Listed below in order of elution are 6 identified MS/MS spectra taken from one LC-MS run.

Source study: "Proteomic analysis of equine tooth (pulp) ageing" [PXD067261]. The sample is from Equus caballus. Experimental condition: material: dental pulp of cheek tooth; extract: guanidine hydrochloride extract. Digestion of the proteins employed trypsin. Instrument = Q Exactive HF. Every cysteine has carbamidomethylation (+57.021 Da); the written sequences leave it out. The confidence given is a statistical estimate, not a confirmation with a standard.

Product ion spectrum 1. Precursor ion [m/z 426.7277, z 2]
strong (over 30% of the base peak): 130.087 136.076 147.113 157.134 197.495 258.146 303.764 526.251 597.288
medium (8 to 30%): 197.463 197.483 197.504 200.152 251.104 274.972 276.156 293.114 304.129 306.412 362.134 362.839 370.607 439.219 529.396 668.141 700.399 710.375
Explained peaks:
147.113  y1 +K
276.156  y2 +E
439.219  y3 +Y
526.251  y4 +S
597.288  y5 +A
710.375  y6 +I
130.087  y1-NH3
258.146  y2-H2O
251.104  internal SY
293.114  internal YE
136.076  immonium Y
Peptide candidates:
1. AAIASYEK [near certain, 99%]

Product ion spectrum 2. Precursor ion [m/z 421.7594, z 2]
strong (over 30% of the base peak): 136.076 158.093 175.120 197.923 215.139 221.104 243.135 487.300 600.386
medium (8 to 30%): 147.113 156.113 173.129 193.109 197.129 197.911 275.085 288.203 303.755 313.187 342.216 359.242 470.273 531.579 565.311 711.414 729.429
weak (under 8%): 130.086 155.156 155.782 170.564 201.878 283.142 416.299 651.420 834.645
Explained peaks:
175.120  y1 +R
288.203  y2 +L
359.242  y3 +A
487.300  y4 +Q
600.386  y5 +I
729.429  y6 +E
243.135  b2 +LE
158.093  y1-NH3
342.216  y3-NH3
470.273  y4-NH3
711.414  y6-H2O
215.139  a2
313.187  internal IQA
Peptide candidates:
1. LEIQALR [near certain, 99%]

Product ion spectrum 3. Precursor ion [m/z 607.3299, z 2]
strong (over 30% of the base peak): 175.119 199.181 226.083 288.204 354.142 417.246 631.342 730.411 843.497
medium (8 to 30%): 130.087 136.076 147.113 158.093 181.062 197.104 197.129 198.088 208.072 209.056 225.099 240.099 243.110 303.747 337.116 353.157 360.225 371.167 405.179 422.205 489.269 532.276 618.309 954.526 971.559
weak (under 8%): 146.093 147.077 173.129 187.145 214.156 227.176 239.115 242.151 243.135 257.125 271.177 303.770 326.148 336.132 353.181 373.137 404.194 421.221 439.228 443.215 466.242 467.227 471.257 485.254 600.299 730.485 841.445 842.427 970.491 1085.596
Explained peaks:
175.119  y1 +R
288.204  y2 +L
417.246  y3 +E
532.276  y4 +D
631.342  y5 +V
730.411  y6 +V
843.497  y7 +I
971.559  y8 +Q
1085.596  y9 +N
243.110  b2 +QN
371.167  b3 +Q
158.093  y1-NH3
271.177  y2-NH3
954.526  y8-NH3
225.099  b2-H2O
226.083  b2-NH3
353.157  b3-H2O
354.142  b3-NH3
466.242  b4-H2O
467.227  b4-NH3
214.156  internal QI-CO
242.151  internal QI
243.135  internal EL
443.215  internal VVDE
Peptide candidates:
1. QNQIVVDELR [near certain, 99%]

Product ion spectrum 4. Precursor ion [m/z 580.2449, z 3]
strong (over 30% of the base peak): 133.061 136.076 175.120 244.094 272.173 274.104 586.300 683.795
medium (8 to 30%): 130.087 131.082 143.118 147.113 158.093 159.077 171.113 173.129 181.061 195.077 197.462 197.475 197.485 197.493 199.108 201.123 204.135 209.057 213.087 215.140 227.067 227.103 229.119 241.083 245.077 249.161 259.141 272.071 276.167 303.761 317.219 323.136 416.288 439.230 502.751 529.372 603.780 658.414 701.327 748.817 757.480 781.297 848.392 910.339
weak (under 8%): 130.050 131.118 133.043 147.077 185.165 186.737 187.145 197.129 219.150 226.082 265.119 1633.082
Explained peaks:
175.120  y1 +R
276.167  y2 +T
439.230  y3 +Y
586.300  y4 +F
701.327  y5 +D
848.392  y6 +F
502.751  y7++ +R
603.780  y9++ +SD
683.795  y10++ +C
244.094  b2 +DQ
158.093  y1-NH3
259.141  y2-NH3
226.082  b2-H2O
227.067  b2-NH3
133.043  immonium C(cam)
136.076  immonium Y
Peptide candidates:
1. DQECSDRFDFYTR [near certain, 99%]

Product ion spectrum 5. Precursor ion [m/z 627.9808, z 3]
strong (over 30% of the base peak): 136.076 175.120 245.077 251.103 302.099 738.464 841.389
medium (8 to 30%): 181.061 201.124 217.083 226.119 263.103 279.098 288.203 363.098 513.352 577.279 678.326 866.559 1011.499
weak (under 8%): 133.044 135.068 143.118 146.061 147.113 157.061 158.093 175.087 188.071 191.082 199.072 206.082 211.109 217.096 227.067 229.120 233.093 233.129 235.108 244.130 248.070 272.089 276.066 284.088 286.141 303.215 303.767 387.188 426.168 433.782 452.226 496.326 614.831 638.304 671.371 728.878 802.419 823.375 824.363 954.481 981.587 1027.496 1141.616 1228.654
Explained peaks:
175.120  y1 +R
303.215  y2 +K
513.352  y4 +PI
738.464  y6 +PQ
866.559  y7 +K
433.782  y7++
981.587  y8 +D
1141.616  y9 +C
1228.654  y10 +S
614.831  y10++
671.371  y11++ +I
728.878  y12++ +D
802.419  y13++ +F
279.098  b2 +DY
426.168  b3 +F
158.093  y1-NH3
496.326  y4-NH3
251.103  a2
201.124  internal IS
226.119  internal PQ
229.120  internal DI
235.108  internal FD-CO
244.130  internal DK
248.070  internal SC
263.103  internal FD
276.066  internal CD
363.098  internal SCD
133.044  immonium C(cam)
136.076  immonium Y
Peptide candidates:
1. DYFDISCDKPQPIKR [near certain, 99%]
Probably co-isolated: DEGLYTCELR (2+), giving b2 245.077, y2 288.203, b3 302.099, y4 577.279, y5 678.326, y6 841.389, y8 1011.499

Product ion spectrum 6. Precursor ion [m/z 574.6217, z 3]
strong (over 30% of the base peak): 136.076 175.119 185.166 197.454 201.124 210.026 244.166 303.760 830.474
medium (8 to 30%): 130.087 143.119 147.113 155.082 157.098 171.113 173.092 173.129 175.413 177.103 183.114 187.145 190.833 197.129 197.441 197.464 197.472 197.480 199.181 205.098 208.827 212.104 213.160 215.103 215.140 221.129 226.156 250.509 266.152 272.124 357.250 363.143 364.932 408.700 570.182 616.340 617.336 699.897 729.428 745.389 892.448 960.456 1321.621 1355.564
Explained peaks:
147.113  y1 +K
244.166  y2 +P
357.250  y3 +L
617.336  y5 +ME
745.389  y6 +Q
892.448  y7 +F
130.087  y1-NH3
226.156  y2-H2O
173.092  a2
Peptide candidates:
1. AETVQEATFQMELPK [very likely, 95%]